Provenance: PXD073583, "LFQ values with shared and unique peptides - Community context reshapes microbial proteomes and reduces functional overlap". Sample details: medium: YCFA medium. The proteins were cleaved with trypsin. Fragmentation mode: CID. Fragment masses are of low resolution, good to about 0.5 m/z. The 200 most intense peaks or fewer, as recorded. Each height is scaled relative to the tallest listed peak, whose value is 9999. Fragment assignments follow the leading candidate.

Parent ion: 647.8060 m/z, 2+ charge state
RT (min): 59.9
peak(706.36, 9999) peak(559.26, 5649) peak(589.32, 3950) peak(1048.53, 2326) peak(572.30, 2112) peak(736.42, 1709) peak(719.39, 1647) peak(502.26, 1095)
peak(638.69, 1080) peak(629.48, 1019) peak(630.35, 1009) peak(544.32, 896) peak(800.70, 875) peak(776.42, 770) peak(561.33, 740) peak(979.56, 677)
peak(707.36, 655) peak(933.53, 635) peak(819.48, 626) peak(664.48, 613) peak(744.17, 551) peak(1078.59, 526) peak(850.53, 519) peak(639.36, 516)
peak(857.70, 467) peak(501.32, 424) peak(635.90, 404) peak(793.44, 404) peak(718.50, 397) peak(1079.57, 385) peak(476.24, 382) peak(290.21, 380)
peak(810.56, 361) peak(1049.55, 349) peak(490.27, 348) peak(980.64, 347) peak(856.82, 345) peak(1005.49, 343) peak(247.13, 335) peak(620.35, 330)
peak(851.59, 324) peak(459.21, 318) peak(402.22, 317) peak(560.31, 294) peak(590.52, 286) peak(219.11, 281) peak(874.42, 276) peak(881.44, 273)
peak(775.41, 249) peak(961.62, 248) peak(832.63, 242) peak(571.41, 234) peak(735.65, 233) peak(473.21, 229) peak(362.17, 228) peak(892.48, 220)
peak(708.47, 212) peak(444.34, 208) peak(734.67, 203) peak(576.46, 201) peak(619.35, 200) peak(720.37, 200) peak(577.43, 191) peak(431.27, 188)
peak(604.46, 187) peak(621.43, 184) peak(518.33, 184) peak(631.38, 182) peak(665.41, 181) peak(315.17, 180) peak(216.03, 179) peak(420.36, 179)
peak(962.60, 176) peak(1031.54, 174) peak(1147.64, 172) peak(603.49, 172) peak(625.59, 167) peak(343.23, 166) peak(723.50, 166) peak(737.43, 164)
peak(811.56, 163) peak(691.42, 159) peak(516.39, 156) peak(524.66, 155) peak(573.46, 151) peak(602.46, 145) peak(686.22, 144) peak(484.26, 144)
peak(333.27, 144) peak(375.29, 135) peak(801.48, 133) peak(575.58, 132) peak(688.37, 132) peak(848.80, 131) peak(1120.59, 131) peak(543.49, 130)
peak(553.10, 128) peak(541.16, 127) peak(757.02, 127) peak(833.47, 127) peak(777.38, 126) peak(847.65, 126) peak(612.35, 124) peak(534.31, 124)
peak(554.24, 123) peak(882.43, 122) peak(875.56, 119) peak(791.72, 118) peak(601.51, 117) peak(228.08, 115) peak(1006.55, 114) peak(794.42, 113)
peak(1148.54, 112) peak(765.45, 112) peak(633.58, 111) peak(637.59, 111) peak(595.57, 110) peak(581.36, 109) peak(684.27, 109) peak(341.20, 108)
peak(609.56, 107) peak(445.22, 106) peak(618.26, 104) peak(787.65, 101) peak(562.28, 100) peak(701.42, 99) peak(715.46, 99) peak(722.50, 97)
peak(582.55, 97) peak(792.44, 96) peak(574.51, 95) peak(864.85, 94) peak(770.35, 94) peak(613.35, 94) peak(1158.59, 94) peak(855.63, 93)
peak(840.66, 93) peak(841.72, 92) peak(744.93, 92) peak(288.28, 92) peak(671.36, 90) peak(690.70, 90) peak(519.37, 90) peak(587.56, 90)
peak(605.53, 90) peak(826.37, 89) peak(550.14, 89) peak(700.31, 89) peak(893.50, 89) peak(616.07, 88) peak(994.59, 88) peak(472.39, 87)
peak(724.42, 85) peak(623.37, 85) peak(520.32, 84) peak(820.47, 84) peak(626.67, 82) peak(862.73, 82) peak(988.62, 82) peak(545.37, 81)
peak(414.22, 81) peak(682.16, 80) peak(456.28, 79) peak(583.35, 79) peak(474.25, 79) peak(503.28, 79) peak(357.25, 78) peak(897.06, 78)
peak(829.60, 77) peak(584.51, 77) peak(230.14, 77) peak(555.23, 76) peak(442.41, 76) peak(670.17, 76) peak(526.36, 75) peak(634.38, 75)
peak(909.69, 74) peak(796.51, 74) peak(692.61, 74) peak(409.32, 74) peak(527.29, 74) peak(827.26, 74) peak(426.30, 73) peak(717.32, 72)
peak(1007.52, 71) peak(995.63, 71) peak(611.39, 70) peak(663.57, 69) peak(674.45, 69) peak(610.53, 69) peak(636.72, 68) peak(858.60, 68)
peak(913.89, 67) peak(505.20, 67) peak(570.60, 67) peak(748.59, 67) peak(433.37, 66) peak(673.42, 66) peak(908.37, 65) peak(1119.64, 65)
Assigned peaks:
ion	m/z
y(2) +DR	290.21
y(4) +PD	502.26
y(5) +G	559.26
y(6) +F	706.36
y(7) +I	819.48
y(8) +N	933.53
y(9) +D	1048.53
b(2) +FV	247.13
b(3) +D	362.17
b(4) +N	476.24
b(5) +I	589.32
b(6) +F	736.42
b(7) +G	793.44
b(9) +PD	1005.49
b(4)-NH3	459.21
b(5)-H2O	571.41
b(5)-NH3	572.30
b(6)-NH3	719.39
b(7)-H2O	775.41
b(7)-NH3	776.42
a(2)	219.11
a(5)	561.33
p-H2O++	638.69
y(4) iso1	503.28
y(5) iso1	560.31
b(5)-NH3 iso1	573.46
b(5) iso1	590.52
y(6) iso1	707.36
b(6)-NH3 iso1	720.37
b(6) iso1	737.43
b(7)-NH3 iso1	777.38
b(7) iso1	794.42
y(7) iso1	820.47
b(9) iso1	1006.55
y(9) iso1	1049.55
Best hit: FVDNIFGPDDR (0.99)
Modifications: none | Formula: C58H83N15O19 | Calculated mass: 1293.5990 Da | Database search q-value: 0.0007 | Protein: Carbon starvation protein CstA (SAMN02745229_01550, A0A1M5YL85) | Organism: Butyrivibrio fibrisolvens | Neutral mass: 1293.597 Da | Stretches of unproven order: F1-V2, P8-D9, D10-R11